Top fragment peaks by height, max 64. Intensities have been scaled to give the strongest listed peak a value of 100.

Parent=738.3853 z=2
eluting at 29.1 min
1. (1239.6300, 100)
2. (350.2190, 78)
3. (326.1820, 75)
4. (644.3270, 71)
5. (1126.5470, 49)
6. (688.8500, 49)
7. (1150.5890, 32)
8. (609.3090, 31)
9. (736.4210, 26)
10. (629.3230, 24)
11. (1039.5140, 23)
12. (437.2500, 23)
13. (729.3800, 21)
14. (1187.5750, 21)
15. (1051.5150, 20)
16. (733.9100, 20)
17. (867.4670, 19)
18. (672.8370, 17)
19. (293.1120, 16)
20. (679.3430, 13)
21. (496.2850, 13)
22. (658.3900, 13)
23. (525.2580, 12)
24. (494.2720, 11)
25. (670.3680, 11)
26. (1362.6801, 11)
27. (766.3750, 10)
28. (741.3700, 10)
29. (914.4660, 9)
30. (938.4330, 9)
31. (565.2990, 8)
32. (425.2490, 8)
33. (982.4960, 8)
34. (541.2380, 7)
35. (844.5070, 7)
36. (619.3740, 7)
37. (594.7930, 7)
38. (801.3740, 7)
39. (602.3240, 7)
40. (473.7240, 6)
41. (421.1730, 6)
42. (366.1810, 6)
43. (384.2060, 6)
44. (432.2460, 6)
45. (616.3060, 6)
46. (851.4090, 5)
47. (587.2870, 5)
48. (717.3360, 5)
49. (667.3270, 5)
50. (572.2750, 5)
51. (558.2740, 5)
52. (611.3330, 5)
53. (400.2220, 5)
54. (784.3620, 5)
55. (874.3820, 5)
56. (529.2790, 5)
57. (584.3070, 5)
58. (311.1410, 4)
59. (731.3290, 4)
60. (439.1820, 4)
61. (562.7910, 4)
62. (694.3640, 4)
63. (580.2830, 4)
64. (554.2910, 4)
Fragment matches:
| m/z | ion |
|---|---|
| 326.1820 | y3 |
| 425.2490 | y4 |
| 496.2850 | y5 |
| 867.4670 | y8 |
| 982.4960 | y9 |
| 1039.5140 | y10 |
| 1126.5470 | y11 |
| 1239.6300 | y12 |
| 688.8500 | y13++ |
| 350.2190 | b3 |
| 437.2500 | b4 |
| 494.2720 | b5 |
| 1051.5150 | b10 |
| 1150.5890 | b11 |
| 644.3270 | b12++ |
| 672.8370 | b13++ |
| 729.3800 | prec-H2O++ |
Likeliest peptide: VHLSGDEKNAVHGL
Posterior probability: 99%
PTMs: none
Theoretical neutral mass: 1474.7528 Da
Share of listed intensity explained: 60%
Cleavages seen: 11 of 13
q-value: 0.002
Precursor neutral mass: 1474.756 Da
Order not shown by the fragments: E7-N9

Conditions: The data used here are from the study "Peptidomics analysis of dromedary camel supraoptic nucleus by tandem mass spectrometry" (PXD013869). The sample derives from Camelus dromedarius. Sample conditions: run type: fraction series; material: supraoptic nucleus; setting: winter; extract: aqueous 2,5-dihydroxybenzoic acid extract, C18 HPLC fraction. The spectra come from peptides that were not subjected to protease digestion. Spectra from impact HD.